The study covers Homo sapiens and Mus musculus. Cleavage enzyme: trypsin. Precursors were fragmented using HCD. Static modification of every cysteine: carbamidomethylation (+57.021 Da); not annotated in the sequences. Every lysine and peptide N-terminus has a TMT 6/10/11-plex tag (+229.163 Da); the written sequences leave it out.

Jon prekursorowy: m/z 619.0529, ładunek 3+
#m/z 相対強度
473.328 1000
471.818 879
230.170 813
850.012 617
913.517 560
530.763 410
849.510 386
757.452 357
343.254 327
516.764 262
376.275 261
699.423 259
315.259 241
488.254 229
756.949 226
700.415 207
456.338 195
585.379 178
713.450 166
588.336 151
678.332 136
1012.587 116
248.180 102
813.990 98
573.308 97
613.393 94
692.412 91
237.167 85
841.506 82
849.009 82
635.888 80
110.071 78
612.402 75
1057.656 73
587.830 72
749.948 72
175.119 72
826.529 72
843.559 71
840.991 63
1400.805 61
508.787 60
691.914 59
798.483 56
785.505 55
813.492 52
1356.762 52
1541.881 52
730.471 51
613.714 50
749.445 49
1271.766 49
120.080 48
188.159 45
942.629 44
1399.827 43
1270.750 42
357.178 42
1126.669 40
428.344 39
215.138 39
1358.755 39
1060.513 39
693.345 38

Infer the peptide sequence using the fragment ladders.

The precursor, m/z 619.0529 with charge state 3+, has neutral mass 1854.137 Da.

y series from the C-terminal end, starting value H2O + H+ (19.018):
y1 376.275: +357.257 = K(+229.16)
y2 473.328: +97.053 = P
y4 730.471: +257.143 = a gap that may be R + T (this step gives no order)
y5 843.559: +113.088 = L/I
y6 942.629: +99.070 = V
y7 1057.656: +115.027 = D
MH+ exceeds the last y ion by 797.49, corresponding to a gap (residues unknown)

b ladder, read from the N-terminal end, beginning with a proton (1.007):
b1 343.254: +342.247 = L/I with the terminal +229.16
b2 456.338: +113.084 = L/I
b3 585.379: +129.041 = E
b4 699.423: +114.044 = N
b6 913.517: +214.094 = a gap that may be D + V (this step gives no order)
b7 1012.587: +99.070 = V

Joining the ladders at b 699.423 and y 1057.656: 99.07 = V

What the steps support is LLENVDVL[257.143 Da]PK; they leave the rest open. Each L may be isoleucine.

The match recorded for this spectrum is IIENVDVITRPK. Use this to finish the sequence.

257.143 Da is TR, whose residues add up to 257.149.
Total: 1854.134 Da calculated, 1854.137 Da from the precursor.

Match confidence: 0.99
Assignments: int. IT (215.138), cleaved tag (230.170), y2 2+ (237.167), a1 (315.259), b1 (343.254), int. IEN (357.178), y1 (376.275), a2 (428.344), b2 (456.338), y6 2+ (471.818), y2 (473.328), b3 (585.379), y3-NH3 (612.402), y9 2+ (635.888), b10 2+ (691.914), b10 2+ 13C (692.412), b4 (699.423), y10 2+ (700.415), y4-NH3 (713.450), y4 (730.471), y11 2+ (756.949), y11 2+ 13C (757.452), y5-NH3 (826.529), y5 (843.559), b6 (913.517), y6 (942.629), b7 (1012.587), y7 (1057.656)